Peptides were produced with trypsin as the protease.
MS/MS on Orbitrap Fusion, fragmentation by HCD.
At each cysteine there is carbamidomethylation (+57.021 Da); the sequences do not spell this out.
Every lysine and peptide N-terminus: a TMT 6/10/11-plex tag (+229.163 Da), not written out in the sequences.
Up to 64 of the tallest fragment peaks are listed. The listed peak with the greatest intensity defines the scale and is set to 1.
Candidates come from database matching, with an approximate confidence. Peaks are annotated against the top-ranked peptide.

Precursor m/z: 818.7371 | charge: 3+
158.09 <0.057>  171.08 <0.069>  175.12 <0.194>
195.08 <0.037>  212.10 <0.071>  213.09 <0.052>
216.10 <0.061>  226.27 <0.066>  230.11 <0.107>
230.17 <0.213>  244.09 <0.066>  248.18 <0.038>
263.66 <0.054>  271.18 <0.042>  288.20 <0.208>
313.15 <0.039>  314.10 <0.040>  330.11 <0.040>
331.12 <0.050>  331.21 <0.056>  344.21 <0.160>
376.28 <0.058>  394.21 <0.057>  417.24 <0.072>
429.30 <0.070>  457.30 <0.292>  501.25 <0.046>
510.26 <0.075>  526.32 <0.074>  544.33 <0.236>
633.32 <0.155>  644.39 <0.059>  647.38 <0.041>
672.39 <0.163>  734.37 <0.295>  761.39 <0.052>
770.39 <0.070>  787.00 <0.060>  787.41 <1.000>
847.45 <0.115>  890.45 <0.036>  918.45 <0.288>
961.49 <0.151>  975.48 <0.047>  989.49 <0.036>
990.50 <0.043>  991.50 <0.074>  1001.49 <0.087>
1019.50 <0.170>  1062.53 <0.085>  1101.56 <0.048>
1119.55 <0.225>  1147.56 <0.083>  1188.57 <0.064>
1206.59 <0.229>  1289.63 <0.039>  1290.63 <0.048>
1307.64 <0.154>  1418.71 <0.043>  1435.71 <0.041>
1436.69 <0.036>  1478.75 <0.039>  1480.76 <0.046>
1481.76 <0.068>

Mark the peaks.
175.12: y1 | 288.20: y2 | 417.24: y3 | 633.32: y5 | 734.37: y6 | 847.45: y7 | 961.49: y8 | 1062.53: y9 | 1119.55: y10 | 1206.59: y11 | 1307.64: y12 | 1435.71: y13 | 344.21: b1 | 457.30: b2 | 544.33: b3 | 672.39: b4 | 787.41: b5 | 918.45: b6 | 1019.50: b7 | 1147.56: b8 | 158.09: y1-NH3 | 271.18: y2-NH3 | 1101.56: y10-H2O | 1188.57: y11-H2O | 1289.63: y12-H2O | 526.32: b3-H2O | 770.39: b5-NH3 | 1001.49: b7-H2O | 429.30: a2 | 644.39: a4 | 890.45: a6 | 991.50: a7 | 212.10: TQ-H2O internal | 216.10: SQ internal | 230.11: TQ internal | 244.09: QD internal | 331.12: SQD internal | 230.17: whole tag | 1290.63: y12-H2O+i

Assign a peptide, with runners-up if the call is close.
NISQDMTQTSGTNLTSEELR
Confidence in the match: 99%

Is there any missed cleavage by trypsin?
No missed sites.

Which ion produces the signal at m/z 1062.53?
You are looking at y9 at m/z 1062.53, which corresponds to the last 9 residues (TNLTSEELR), charge 1+.

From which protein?
Ataxin-3 (ATXN3, P54252), residues 263 to 282.